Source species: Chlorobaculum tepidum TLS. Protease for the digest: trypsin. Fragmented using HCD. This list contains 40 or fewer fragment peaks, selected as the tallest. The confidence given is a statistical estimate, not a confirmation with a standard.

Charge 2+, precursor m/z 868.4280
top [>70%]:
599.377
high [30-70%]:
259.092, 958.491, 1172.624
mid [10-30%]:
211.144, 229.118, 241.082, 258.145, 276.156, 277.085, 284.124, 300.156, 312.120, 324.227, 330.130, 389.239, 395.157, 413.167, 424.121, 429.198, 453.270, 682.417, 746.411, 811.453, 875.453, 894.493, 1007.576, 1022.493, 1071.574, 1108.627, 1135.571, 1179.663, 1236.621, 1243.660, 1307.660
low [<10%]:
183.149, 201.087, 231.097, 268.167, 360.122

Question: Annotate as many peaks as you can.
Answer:
276.156  y2 +EK
389.239  y3 +L
599.377  y5 +PL
746.411  y6 +M(ox)
875.453  y7 +E
1022.493  y8 +M(ox)
1135.571  y9 +L
1236.621  y10 +T
1307.660  y11 +A
300.156  b3 +AVE
429.198  b4 +E
258.145  y2-H2O
682.417  y6-CH4SO
811.453  y7-CH4SO
958.491  y8-CH4SO
1071.574  y9-CH4SO
1172.624  y10-CH4SO
1243.660  y11-CH4SO
183.149  internal PL-CO
201.087  internal EA
211.144  internal PL
229.118  internal VE
231.097  internal EE-CO
241.082  internal EE-H2O
259.092  internal EE
277.085  internal M(ox)E
312.120  internal EEA-H2O
324.227  internal PLL
330.130  internal EEA
424.121  internal M(ox)EM(ox)
453.270  internal PLLE

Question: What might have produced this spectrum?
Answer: AVEEATLM(ox)EM(ox)PLLEK, probability 0.99